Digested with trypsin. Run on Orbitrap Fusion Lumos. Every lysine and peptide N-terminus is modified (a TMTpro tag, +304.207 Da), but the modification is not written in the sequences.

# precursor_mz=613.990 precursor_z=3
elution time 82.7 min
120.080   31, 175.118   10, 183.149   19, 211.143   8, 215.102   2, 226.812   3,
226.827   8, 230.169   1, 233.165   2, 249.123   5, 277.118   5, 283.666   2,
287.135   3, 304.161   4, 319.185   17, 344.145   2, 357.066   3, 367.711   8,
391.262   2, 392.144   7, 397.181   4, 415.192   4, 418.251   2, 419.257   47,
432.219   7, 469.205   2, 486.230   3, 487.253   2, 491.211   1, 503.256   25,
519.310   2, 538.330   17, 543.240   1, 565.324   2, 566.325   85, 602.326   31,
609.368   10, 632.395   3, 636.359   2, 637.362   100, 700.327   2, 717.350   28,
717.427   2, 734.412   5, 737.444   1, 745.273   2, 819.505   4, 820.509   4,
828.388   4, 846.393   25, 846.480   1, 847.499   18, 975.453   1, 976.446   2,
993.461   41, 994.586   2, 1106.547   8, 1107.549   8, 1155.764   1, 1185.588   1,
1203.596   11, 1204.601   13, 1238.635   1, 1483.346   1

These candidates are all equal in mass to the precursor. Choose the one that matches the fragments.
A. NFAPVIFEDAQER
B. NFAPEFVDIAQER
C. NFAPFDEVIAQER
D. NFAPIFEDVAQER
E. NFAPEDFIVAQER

NFAPIFEDVAQER, listed as D.

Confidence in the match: 99%
Matched peaks: [(120.080, "imm. F"), (175.118, "y1"), (183.149, "int(PI-CO)"), (211.143, "int(PI)"), (215.102, "int(DV)"), (249.123, "int(FE-CO)"), (277.118, "int(FE)"), (287.135, "y2-NH3"), (304.161, "y2"), (344.145, "int(EDV)"), (391.262, "a1"), (392.144, "int(FED)"), (415.192, "y3-NH3"), (419.257, "b1"), (432.219, "y3"), (486.230, "y4-NH3"), (487.253, "int(PIFE)"), (491.211, "int(FEDV)"), (503.256, "y4"), (538.330, "a2"), (566.325, "b2"), (602.326, "y5"), (609.368, "a3"), (637.362, "b3"), (700.327, "y6-NH3"), (717.350, "y6"), (734.412, "b4"), (819.505, "a5"), (820.509, "a5 isotope"), (828.388, "y7-H2O"), (846.393, "y7"), (847.499, "b5"), (975.453, "y8-H2O"), (993.461, "y8"), (1106.547, "y9"), (1107.549, "y9 isotope"), (1185.588, "y10-H2O"), (1203.596, "y10"), (1204.601, "y10 isotope"), (1238.635, "b8")]